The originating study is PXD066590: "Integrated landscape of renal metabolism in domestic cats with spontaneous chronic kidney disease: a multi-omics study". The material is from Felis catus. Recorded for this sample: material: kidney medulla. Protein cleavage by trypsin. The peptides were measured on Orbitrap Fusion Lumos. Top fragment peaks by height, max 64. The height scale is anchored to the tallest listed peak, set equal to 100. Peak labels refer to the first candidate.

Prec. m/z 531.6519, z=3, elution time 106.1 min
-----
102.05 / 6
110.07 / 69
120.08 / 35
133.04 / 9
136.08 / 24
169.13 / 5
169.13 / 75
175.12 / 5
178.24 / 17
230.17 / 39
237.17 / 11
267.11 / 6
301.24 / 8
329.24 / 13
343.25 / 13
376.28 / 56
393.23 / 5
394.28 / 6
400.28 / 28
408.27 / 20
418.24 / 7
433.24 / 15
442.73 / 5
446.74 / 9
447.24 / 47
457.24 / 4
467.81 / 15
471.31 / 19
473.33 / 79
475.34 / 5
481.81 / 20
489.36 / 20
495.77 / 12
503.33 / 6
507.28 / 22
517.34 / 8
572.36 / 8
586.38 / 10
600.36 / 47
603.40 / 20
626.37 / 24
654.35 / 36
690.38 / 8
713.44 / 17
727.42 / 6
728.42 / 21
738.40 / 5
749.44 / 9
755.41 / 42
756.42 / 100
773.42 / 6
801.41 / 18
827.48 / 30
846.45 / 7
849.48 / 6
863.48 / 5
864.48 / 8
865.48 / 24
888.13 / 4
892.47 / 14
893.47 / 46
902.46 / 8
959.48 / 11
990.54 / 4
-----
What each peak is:
y1 376.28
y2 489.36
y3 603.40
b1 343.25
b2 471.31
b3 600.36
b4 713.44
b5 827.48
b6 990.54
y3-17 586.38
y4-17 749.44
y5-17 863.48
a3 572.36
imm(E) 102.05
imm(Y) 136.08
intact tag 230.17
Possible peptides:
#1 [TMT6plex]-LQELNYNLK[TMT6plex], 99%
Molecular formula: C67[13C]8H123N15[15N]2O20; Theoretical neutral mass: 1591.9339 Da; Bond coverage: 8 of 8; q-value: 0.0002; Taxon: Felis catus; Residues whose order the peaks leave open: none